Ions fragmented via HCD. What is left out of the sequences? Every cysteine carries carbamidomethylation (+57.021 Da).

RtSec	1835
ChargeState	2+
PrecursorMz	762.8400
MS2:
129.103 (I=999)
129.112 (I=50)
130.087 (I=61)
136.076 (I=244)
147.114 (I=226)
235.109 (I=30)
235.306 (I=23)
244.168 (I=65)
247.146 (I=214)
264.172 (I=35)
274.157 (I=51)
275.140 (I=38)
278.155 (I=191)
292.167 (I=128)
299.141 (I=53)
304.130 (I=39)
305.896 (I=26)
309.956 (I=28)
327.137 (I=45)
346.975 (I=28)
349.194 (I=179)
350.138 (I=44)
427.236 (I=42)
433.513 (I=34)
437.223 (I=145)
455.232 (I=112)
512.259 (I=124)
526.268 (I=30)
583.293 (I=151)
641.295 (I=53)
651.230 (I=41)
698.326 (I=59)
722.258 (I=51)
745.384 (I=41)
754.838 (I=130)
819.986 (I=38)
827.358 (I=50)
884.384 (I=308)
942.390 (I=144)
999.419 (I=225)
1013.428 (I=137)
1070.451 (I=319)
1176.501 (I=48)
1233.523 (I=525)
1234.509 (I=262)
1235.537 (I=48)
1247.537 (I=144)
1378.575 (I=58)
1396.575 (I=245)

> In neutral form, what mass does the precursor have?
A neutral mass of 1523.665 Da follows from (m/z − 1.00728) × 2.

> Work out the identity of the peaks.
m/z 129.103: y1-H2O
m/z 1233.523: y11
m/z 1070.451: y10
m/z 884.384: y8
m/z 1396.575: y12
m/z 136.076: immonium Y
m/z 147.114: y1
m/z 999.419: y9
m/z 278.155: y2
m/z 349.194: y3
m/z 583.293: y5
m/z 437.223: b3-H2O
m/z 1247.537: b11
m/z 942.390: b8
m/z 1013.428: b9
m/z 292.167: b2
m/z 512.259: y4
m/z 455.232: b3
m/z 130.087: y1-NH3
m/z 698.326: b6
m/z 1378.575: b12
m/z 299.141: internal-YY-CO
m/z 641.295: b5
m/z 274.157: b2-H2O
m/z 827.358: b7
m/z 1176.501: b10
m/z 327.137: internal-YY
m/z 350.138: internal-YAD
m/z 427.236: a3
m/z 275.140: b2-NH3
m/z 264.172: a2
m/z 235.109: internal-YA
m/z 526.268: b4

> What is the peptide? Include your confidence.
KYYADGEDAYAMK, probability 99%

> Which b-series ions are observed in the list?
b2, b3, b4, b5, b6, b7, b8, b9, b10, b11 and b12.

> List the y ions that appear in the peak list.
y1, y2, y3, y4, y5, y8, y9, y10, y11 and y12.